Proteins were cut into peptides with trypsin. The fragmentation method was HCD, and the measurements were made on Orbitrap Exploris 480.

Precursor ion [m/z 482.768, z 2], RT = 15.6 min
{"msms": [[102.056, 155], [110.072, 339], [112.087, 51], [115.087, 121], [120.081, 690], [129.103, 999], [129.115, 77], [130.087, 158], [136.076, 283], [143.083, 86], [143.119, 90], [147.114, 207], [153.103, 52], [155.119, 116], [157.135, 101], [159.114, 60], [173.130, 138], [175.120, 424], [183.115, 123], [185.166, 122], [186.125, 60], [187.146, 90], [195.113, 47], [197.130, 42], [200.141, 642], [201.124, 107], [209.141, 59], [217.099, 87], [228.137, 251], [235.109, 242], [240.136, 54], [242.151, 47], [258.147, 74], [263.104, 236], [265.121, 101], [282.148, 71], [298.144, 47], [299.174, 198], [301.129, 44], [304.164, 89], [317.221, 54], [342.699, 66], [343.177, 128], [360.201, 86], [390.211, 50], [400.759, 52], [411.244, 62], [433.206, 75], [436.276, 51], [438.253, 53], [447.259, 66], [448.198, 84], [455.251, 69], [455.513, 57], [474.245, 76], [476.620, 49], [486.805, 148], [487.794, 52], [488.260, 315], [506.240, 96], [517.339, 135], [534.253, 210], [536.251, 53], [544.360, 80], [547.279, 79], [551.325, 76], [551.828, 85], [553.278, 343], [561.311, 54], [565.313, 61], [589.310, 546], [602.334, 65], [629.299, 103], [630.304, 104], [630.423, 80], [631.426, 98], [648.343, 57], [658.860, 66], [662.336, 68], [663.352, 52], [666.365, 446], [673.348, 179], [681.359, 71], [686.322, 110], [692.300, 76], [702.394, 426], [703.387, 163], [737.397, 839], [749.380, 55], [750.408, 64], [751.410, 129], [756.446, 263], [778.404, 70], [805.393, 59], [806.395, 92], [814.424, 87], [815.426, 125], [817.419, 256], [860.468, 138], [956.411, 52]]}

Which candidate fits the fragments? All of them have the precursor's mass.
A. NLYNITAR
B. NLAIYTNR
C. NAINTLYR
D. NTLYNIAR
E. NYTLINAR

B, sequence NLAIYTNR.

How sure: firm, 98%
Marked peaks: 175.12 -> y1, 390.21 -> y3, 553.28 -> y4, 666.37 -> y5, 737.40 -> y6, 228.14 -> b2, 299.17 -> b3, 536.25 -> y4-NH3, 648.34 -> y5-H2O, 360.20 -> y6-H2O(2+), 282.15 -> b3-NH3, 200.14 -> a2, 474.25 -> p-NH3(2+), 112.09 -> imm R-NH3, 129.12 -> imm R, 136.08 -> imm Y
Looks chimeric with: RGEYEGLKESIKTEER (4+, m/z 481.75): 304.16 -> y2, 343.18 -> b3, 433.21 -> y3, 506.24 -> b4, 534.25 -> y4, 805.39 -> b7